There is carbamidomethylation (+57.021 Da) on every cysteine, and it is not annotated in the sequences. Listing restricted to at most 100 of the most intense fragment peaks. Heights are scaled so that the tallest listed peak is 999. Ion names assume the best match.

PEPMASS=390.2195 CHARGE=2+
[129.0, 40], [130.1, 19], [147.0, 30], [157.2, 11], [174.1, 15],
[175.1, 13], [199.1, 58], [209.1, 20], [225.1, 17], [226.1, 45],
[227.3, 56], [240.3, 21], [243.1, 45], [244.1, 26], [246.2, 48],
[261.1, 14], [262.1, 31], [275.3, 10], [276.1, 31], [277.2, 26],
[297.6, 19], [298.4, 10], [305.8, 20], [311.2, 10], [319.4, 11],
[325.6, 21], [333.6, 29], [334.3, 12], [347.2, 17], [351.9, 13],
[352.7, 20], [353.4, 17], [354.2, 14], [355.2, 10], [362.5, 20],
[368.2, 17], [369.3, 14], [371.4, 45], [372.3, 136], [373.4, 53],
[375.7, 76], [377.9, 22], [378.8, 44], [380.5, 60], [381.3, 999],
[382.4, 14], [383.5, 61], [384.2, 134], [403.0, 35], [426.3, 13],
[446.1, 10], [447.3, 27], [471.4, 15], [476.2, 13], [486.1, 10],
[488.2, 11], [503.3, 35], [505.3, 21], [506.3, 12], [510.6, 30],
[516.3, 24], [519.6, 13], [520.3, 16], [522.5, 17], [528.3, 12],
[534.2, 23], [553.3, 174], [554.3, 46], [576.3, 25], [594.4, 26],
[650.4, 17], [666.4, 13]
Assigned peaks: y1 at 147.0; b2 at 243.1; b5 at 576.3; precursor-H2O++ at 381.3
Putative peptide: (ac)-SLGLYGK (tentative, 60%)
Observed mass: 778.424 Da

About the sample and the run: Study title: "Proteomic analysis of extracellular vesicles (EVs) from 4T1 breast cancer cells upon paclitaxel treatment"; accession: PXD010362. The sample analysed here came from Mus musculus. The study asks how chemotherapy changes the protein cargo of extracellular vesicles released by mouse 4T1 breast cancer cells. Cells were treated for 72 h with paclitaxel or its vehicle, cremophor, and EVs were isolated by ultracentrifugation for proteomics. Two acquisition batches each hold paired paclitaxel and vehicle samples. Which instrument? LTQ Orbitrap Elite. Expect fragment mass errors of up to 0.5 m/z.